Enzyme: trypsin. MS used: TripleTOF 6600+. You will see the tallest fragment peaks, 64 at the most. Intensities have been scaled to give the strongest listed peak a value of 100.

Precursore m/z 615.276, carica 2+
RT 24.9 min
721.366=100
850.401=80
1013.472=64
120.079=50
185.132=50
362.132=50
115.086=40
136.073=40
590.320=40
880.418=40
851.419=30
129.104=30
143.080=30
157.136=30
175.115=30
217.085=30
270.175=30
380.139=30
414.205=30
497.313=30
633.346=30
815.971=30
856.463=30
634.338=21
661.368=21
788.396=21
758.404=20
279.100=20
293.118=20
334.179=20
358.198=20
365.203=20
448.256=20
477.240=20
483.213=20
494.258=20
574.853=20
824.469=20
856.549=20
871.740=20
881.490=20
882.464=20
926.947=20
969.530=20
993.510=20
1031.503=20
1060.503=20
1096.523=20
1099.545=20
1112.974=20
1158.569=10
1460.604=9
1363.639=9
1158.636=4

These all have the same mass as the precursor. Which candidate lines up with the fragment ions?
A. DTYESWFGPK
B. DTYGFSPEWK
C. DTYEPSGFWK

A. Count the b and y ions that match: 7 for A, 4 for B and 5 for C.

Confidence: 99%
What each peak is: 120.079 -> imm. F | 129.104 -> y1-H2O | 217.085 -> b2 | 362.132 -> b3-H2O | 380.139 -> b3 | 448.256 -> y4 | 634.338 -> y5 | 721.366 -> y6 | 850.401 -> y7 | 1013.472 -> y8 | 1096.523 -> y9-H2O